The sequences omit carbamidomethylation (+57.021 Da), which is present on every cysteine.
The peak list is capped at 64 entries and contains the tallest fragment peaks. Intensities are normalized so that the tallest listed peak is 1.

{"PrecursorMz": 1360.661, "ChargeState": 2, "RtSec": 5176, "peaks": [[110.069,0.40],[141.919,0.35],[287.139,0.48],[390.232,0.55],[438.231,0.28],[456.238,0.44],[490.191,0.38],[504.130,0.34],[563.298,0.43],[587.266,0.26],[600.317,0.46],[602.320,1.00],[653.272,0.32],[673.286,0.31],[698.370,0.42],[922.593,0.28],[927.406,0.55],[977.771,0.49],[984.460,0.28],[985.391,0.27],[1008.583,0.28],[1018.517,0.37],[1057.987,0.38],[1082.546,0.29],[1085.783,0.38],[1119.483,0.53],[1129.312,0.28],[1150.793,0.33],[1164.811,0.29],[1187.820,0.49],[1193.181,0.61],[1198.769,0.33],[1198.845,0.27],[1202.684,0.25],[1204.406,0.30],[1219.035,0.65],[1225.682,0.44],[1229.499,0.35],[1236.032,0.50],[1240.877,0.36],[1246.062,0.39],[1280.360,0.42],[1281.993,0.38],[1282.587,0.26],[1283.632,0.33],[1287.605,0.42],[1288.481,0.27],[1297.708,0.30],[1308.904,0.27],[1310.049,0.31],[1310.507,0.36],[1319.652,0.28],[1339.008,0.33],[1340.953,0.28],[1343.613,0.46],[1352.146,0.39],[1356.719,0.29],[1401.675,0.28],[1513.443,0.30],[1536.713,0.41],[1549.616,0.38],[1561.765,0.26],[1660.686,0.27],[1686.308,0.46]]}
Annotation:
390.232 → y4
602.320 → y6
1401.675 → y14
1282.587 → y23 2+
456.238 → b5
1319.652 → b11
1287.605 → b24 2+
438.231 → b5-H2O
1352.146 → precursor-NH3 2+
110.069 → H immonium
ID: GVPTTLWTYYHAGILDNTDPDTAAK (low)

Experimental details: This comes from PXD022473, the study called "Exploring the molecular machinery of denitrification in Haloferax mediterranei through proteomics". The sample was obtained from Haloferax mediterranei ATCC 33500. Proteolysis was carried out with trypsin. Note that fragmentation was by CID.